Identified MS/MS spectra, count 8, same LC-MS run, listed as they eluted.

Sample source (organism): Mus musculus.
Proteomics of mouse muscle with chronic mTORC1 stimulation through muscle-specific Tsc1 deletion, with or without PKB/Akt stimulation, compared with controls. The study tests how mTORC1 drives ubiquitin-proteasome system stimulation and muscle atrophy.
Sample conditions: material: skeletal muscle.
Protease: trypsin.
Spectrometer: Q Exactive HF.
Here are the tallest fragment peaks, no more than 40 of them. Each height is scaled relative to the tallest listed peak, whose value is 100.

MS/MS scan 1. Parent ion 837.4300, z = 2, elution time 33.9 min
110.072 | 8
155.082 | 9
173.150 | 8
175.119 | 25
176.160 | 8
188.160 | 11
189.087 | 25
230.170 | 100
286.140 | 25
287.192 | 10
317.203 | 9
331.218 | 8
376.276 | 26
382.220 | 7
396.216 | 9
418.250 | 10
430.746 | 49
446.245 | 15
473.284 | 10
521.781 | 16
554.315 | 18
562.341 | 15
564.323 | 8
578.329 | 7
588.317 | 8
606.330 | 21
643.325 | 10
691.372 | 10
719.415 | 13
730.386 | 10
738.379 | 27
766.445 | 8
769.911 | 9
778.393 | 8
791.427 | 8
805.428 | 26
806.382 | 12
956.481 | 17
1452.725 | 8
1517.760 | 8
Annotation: y(1) +K[TMT6plex] (376.276); y(3) +GE (562.341); b(1) +[TMT6plex]-S (317.203); b(2) +E (446.245); b(4)-CH4SO (643.325); a(2) (418.250); p-CH4SO++ (805.428); intact tag (230.170)
Matches:
1. [TMT6plex]-SEM[Oxidation]NYIEGEK[TMT6plex] (highly likely, 90%)
Backbone bonds with an ion: 4 of 9 | Organism: Mus musculus | Stretches of unproven order: M3-E7, G8-E9

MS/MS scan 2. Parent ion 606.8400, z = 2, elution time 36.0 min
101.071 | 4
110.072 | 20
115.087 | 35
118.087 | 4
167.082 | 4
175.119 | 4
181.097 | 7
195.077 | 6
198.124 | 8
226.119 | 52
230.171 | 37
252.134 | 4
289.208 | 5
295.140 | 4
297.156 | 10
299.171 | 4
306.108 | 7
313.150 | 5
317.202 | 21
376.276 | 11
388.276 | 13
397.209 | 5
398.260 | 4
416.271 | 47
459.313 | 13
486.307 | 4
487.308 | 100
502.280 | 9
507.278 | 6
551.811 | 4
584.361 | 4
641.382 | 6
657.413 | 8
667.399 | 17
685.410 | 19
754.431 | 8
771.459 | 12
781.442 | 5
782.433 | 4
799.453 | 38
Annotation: y(1) +V (118.087); b(1) +[TMT6plex]-S (317.202); b(2) +V (416.271); b(3) +A (487.308); b(4) +P (584.361); b(5) +T (685.410); b(6) +N (799.453); y(3)-H2O (299.171); y(4)-NH3 (397.209); b(2)-H2O (398.260); b(5)-H2O (667.399); b(6)-H2O (781.442); b(6)-NH3 (782.433); a(1) (289.208); a(2) (388.276); a(3) (459.313); a(5) (657.413); a(6) (771.459); int PQ-CO (198.124); int PQ (226.119); int PTN-H2O (295.140); int PQA (297.156); int PTN (313.150); Q immonium (101.071); intact tag (230.171)
Matches:
1. [TMT6plex]-SVAPTNPQAV (highly likely, 90%)
Backbone bonds with an ion: 7 of 9 | Organism: Mus musculus | Stretches of unproven order: P7-A9

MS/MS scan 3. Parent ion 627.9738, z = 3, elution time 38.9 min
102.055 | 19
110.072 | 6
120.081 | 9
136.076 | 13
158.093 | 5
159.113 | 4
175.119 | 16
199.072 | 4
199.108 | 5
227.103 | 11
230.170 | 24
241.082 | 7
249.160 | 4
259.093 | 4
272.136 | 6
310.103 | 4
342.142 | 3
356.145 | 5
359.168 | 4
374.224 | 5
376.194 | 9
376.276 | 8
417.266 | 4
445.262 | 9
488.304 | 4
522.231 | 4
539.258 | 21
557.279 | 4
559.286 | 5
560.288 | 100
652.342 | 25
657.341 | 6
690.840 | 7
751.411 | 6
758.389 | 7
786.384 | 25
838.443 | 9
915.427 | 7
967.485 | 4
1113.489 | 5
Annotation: y(1) +R (175.119); y(3) +SN (376.194); y(4) +Y (539.258); y(5) +L (652.342); y(6) +V (751.411); y(7) +S (838.443); y(8) +E (967.485); b(2) +[TMT6plex]-GS (374.224); b(3) +A (445.262); b(4) +D (560.288); b(5) +P (657.341); b(6) +E (786.384); b(7) +E (915.427); y(1)-NH3 (158.093); y(2)-NH3 (272.136); y(3)-NH3 (359.168); y(4)-NH3 (522.231); b(9)-H2O (1113.489); a(3) (417.266); a(6) (758.389); int PE-CO (199.108); int PE (227.103); int EE-H2O (241.082); int EE (259.093); int PEE (356.145); E immonium (102.055); Y immonium (136.076); intact tag (230.170)
Matches:
1. [TMT6plex]-GSADPEEESVLYSNR (almost certain, 99%)
Backbone bonds with an ion: 12 of 14 | Organism: Mus musculus | Stretches of unproven order: G1-S2, S13-N14

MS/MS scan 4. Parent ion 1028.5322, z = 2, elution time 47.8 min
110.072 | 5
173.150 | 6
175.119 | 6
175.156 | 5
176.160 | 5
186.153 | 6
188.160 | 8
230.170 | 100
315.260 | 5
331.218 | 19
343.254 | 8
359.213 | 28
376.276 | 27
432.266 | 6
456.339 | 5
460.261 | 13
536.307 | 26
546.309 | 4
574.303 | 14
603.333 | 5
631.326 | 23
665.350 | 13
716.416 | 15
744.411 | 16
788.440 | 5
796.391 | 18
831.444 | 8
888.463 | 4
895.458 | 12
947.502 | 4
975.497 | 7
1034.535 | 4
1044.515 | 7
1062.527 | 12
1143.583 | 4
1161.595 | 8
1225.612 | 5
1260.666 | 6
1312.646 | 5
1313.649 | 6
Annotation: y(1) +K[TMT6plex] (376.276); y(2) +C[Carbamidomethyl] (536.307); y(3) +E (665.350); y(4) +M (796.391); y(5) +V (895.458); y(9) (1225.612); y(10) +S (1312.646); b(1) +[TMT6plex]-E (359.213); b(2) +T (460.261); b(3) +N (574.303); b(4) +G (631.326); b(5) +L (744.411); b(6) +S (831.444); b(7) +G (888.463); b(8) +S (975.497); b(9) +S (1062.527); b(10) +V (1161.595); b(11) +V (1260.666); b(9)-H2O (1044.515); b(10)-H2O (1143.583); a(1) (331.218); a(2) (432.266); a(3) (546.309); a(4) (603.333); a(5) (716.416); a(8) (947.502); a(9) (1034.535); intact tag (230.170); y(10) isotope (1313.649)
Matches:
1. [TMT6plex]-ETNGLSGSSVVMEC[Carbamidomethyl]K[TMT6plex] (almost certain, 99%)
Backbone bonds with an ion: 14 of 14 | Organism: Mus musculus | Stretches of unproven order: none

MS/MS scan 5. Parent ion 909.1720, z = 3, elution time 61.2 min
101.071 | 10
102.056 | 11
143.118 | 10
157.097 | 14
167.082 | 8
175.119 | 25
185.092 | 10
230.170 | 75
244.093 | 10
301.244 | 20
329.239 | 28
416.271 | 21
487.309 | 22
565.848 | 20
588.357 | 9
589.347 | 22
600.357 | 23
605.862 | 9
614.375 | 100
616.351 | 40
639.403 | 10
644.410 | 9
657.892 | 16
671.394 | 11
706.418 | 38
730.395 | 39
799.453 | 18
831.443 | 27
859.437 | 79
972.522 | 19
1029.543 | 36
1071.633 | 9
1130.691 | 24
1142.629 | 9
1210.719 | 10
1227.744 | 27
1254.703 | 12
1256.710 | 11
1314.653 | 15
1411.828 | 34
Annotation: y(1) +R (175.119); y(5) (589.347); y(8) +PSK[TMT6plex] (1130.691); y(8)++ (565.848); y(9) +P (1227.744); y(9)++ (614.375); y(10)++ +S (657.892); y(11) +P (1411.828); y(11)++ (706.418); b(1) +[TMT6plex]-V (329.239); b(2) +S (416.271); b(3) +A (487.309); b(4) +E (616.351); b(5) +N (730.395); b(6) +E (859.437); b(7) +I (972.522); b(8) +G (1029.543); b(9) +I (1142.629); y(9)-NH3 (1210.719); y(9)-NH3++ (605.862); a(1) (301.244); a(4) (588.357); a(6) (831.443); int PS-CO (157.097); int PS-H2O (167.082); int PS (185.092); int EN (244.093); int PPSK[TMT6plex] (639.403); E immonium (102.056); intact tag (230.170)
Matches:
1. [TMT6plex]-VSAENEIGIGDPSPPSK[TMT6plex]PVFAR (almost certain, 99%)
Backbone bonds with an ion: 15 of 21 | Organism: Mus musculus | Stretches of unproven order: G10-D11, P15-K17, P18-A21

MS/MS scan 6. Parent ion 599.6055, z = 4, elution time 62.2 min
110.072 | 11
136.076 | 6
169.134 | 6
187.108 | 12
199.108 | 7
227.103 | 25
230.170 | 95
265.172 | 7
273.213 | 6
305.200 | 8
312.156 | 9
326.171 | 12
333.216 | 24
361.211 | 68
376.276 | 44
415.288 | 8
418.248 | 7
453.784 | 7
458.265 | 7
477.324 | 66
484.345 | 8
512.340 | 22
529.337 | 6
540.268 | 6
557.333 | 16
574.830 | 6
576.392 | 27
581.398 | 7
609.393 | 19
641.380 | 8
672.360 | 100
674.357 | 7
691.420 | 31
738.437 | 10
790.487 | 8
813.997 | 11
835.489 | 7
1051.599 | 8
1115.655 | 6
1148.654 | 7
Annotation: y(1) +K[TMT6plex] (376.276); y(2) +T (477.324); y(3) +V (576.392); y(4) +D (691.420); y(5) +V (790.487); y(8) +PEV (1115.655); y(11)++ +PGK[TMT6plex] (813.997); b(1) +[TMT6plex]-M (361.211); b(2) +P (458.265); b(3) +V (557.333); b(4) +D (672.360); a(1) (333.216); a(3) (529.337); int PE-CO (199.108); int PE (227.103); int PVD (312.156); int PEV (326.171); int GK[TMT6plex] (415.288); int PGK[TMT6plex] (512.340); int PEVVD (540.268); int PPGK[TMT6plex] (609.393); int GK[TMT6plex]PE (641.380); int PGK[TMT6plex]PE (738.437); int PPGK[TMT6plex]PE (835.489); intact tag (230.170)
Matches:
1. [TMT6plex]-MPVDPPGK[TMT6plex]PEVVDVTK[TMT6plex] (almost certain, 99%)
Backbone bonds with an ion: 11 of 15 | Organism: Mus musculus | Stretches of unproven order: P6-K8, P9-V11

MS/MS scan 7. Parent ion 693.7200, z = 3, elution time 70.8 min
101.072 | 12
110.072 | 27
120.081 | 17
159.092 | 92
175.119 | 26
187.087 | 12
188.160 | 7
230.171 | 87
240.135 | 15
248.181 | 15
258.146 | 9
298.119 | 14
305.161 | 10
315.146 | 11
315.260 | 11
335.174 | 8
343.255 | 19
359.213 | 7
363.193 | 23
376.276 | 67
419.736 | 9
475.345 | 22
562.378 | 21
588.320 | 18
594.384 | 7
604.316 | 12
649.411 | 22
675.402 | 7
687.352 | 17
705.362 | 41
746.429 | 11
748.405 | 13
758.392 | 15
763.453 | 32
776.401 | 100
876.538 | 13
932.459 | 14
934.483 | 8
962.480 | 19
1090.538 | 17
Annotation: y(1) +K[TMT6plex] (376.276); y(2) +V (475.345); y(3) +S (562.378); y(4) +S (649.411); y(5) +N (763.453); y(6) +I (876.538); b(1) +[TMT6plex]-E (359.213); b(4) +SGT (604.316); b(5) +T (705.362); b(6) +A (776.401); b(7) +W (962.480); b(8) +Q (1090.538); y(5)-NH3 (746.429); b(5)-H2O (687.352); b(6)-H2O (758.392); a(6) (748.405); a(7) (934.483); int WQ (315.146); Q immonium (101.072); W immonium (159.092); intact tag (230.171)
Matches:
1. [TMT6plex]-ESGTTAWQLINSSVK[TMT6plex] (highly likely, 90%)
Backbone bonds with an ion: 12 of 14 | Organism: Mus musculus | Stretches of unproven order: S2-T4

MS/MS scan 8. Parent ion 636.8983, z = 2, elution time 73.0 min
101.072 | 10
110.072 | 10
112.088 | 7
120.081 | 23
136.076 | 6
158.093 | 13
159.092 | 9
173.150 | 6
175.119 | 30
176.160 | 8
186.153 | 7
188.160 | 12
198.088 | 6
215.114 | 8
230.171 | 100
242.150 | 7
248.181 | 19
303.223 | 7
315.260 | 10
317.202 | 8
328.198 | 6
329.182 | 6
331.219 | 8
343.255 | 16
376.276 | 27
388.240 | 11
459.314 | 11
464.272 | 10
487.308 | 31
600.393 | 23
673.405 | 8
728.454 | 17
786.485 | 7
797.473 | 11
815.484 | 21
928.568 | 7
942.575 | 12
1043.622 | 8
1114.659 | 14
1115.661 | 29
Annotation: y(1) +R (175.119); y(6) (673.405); y(7) +L (786.485); y(9) +GV (942.575); b(1) +[TMT6plex]-T (331.219); b(2) +G (388.240); b(3) +V (487.308); b(4) +L (600.393); b(5) +Q (728.454); b(6) +S (815.484); b(7) +L (928.568); y(1)-NH3 (158.093); y(2)-NH3 (215.114); y(3)-NH3 (328.198); b(6)-H2O (797.473); a(1) (303.223); a(3) (459.314); int LQS (329.182); Q immonium (101.072); R-NH3 immonium (112.088); intact tag (230.171)
Matches:
1. [TMT6plex]-TGVLQSLLGR (almost certain, 99%)
Backbone bonds with an ion: 8 of 9 | Organism: Mus musculus | Stretches of unproven order: L8-G9